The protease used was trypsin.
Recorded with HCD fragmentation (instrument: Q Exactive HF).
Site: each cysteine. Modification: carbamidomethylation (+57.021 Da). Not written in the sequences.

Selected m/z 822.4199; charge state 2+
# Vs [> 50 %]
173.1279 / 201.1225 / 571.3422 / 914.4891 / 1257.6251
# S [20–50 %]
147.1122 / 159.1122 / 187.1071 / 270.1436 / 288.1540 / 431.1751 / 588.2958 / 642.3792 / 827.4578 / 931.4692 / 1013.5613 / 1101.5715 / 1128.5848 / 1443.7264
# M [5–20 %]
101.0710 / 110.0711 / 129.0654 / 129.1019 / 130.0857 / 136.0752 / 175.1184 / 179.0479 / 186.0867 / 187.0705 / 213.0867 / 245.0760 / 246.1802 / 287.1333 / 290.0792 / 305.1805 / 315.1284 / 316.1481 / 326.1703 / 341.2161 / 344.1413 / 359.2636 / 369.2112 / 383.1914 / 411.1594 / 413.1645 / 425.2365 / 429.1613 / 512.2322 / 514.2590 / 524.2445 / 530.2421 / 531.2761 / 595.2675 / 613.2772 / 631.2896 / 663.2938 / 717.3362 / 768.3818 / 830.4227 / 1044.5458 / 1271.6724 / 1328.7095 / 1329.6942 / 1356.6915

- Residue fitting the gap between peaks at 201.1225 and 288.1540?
  Spacing 87.0315 -> serine (S), residue mass 87.0320.

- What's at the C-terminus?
  The residue is lysine (K).

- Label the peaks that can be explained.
  y1 +K = 147.1122; y2 +V = 246.1802; y3 +I = 359.2636; y5 +PD = 571.3422; y6 +A = 642.3792; y8 +GQ = 827.4578; y9 +S = 914.4891; y10 +V = 1013.5613; y11 +D = 1128.5848; y12 +E = 1257.6251; y13 +V = 1356.6915; y14 +S = 1443.7264; b2 +TV = 201.1225; b3 +S = 288.1540; b6 +VED = 631.2896; y1-H2O = 129.1019; y1-NH3 = 130.0857; b3-H2O = 270.1436; b4-H2O = 369.2112; b6-H2O = 613.2772; a2 = 173.1279; int VS-CO = 159.1122; int GQ = 186.0867; int VS = 187.1071; int PD = 213.0867; int ED = 245.0760; int SVE = 316.1481; int PDI = 326.1703; int VED = 344.1413; int PDIV = 425.2365; int SVED = 431.1751; immonium Q = 101.0710

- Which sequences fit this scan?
  - TVSVEDVSGQAPDIVK [90%]